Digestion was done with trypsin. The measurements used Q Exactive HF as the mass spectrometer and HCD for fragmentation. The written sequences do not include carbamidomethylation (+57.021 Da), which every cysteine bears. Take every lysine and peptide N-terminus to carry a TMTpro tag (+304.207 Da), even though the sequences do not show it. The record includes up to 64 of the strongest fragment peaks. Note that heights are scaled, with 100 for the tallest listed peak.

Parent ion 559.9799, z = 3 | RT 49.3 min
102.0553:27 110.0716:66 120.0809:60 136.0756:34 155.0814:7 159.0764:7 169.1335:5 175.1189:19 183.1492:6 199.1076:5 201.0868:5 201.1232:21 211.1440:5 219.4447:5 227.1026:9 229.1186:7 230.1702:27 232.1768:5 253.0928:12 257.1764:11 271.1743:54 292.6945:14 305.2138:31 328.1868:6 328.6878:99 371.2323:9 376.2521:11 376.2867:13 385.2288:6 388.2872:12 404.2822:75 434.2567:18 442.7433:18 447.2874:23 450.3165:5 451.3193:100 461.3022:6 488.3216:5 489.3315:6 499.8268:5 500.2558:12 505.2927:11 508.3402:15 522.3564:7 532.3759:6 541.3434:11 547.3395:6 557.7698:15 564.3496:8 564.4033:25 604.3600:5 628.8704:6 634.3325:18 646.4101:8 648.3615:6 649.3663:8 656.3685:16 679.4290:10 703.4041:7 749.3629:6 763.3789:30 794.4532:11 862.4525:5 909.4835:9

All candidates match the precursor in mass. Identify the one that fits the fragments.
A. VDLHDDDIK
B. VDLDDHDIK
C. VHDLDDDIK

C: VHDLDDDIK. A count of matched b and y ions gives 10 for A, 7 for B and 14 for C.

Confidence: very strong
Marked peaks:
110.0716 imm H
201.1232 int(DL-CO)
229.1186 int(DL)
253.0928 int(HD)
271.1743 b2++
305.2138 whole tag
328.6878 b3++
376.2867 a1
385.2288 b4++
404.2822 b1
442.7433 b5++
451.3193 y1
500.2558 b6++
541.3434 b2
557.7698 b7++
564.4033 y2
656.3685 b3
679.4290 y3
794.4532 y4
909.4835 y5